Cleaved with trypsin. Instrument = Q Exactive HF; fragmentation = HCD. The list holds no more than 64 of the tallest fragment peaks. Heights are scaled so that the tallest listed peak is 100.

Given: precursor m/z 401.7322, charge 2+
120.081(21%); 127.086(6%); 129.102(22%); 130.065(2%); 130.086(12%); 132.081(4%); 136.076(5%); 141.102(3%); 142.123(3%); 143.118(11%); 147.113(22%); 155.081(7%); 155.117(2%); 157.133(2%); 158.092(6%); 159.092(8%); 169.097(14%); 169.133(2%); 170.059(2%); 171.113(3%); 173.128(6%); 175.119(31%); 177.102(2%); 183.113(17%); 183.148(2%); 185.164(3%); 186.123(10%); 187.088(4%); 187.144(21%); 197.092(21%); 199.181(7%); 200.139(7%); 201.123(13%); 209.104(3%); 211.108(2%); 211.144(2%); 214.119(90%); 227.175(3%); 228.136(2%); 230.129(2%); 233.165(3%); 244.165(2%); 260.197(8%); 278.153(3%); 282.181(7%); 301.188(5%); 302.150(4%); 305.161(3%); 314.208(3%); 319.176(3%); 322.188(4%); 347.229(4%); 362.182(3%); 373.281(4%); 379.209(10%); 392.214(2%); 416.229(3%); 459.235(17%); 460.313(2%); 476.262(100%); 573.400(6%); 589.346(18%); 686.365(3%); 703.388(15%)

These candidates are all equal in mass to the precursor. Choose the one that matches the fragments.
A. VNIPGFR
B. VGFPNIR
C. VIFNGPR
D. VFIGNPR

Choice A, VNIPGFR. Series b and y, matched ions: 7 for A, 2 for B, 2 for C and 2 for D.

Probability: 99%
Assigned peaks: 476.262 (y4) | 214.119 (b2) | 175.119 (y1) | 197.092 (b2-NH3) | 120.081 (imm. F) | 589.346 (y5) | 459.235 (y4-NH3) | 703.388 (y6) | 186.123 (a2) | 379.209 (y3) | 200.139 (internal NI-CO) | 155.081 (internal PG) | 158.092 (y1-NH3) | 127.086 (internal PG-CO) | 302.150 (internal PGF) | 322.188 (y2) | 686.365 (y6-NH3) | 362.182 (y3-NH3) | 305.161 (y2-NH3) | 228.136 (internal NI) | 183.148 (internal IP-CO) | 211.144 (internal IP)